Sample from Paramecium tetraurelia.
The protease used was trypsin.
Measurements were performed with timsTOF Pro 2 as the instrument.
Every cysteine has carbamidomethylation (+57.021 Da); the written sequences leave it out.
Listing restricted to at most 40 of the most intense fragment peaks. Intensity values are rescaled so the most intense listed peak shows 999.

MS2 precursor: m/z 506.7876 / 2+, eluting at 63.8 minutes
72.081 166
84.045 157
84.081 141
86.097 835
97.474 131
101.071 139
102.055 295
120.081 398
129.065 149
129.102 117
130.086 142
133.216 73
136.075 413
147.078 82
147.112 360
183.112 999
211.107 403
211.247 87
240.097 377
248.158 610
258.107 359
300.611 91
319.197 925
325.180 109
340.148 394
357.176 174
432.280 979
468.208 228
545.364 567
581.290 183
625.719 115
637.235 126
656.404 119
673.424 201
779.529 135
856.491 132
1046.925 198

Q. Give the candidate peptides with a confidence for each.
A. [Gln->pyro-Glu]-QVEQILATK (prob. 99%)

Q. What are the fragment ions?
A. imm V = 72.081; a(1) = 84.045; imm K-NH3 = 84.081; imm L/I = 86.097; imm Q = 101.071; imm E = 102.055; y(1)-H2O = 129.102; y(1)-NH3 = 130.086; y(1) = 147.112; a(2) = 183.112; b(2) = 211.107; internal EQ-H2O = 240.097; y(2) = 248.158; internal EQ = 258.107; y(3) = 319.197; b(3) = 340.148; internal VEQ = 357.176; y(4) = 432.280; b(4) = 468.208; y(5) = 545.364; b(5) = 581.290; y(6) = 673.424

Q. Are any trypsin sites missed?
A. Zero missed sites.

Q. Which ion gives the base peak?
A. Peak m/z 183.112 -> a(2): the first 2 residues (QV), charge 1+, minus CO.

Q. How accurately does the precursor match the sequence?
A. Calculated m/z: 506.7873; error: +0.6 ppm.

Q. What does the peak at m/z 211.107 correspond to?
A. m/z 211.107 is b(2): the first 2 residues (QV), charge 1+.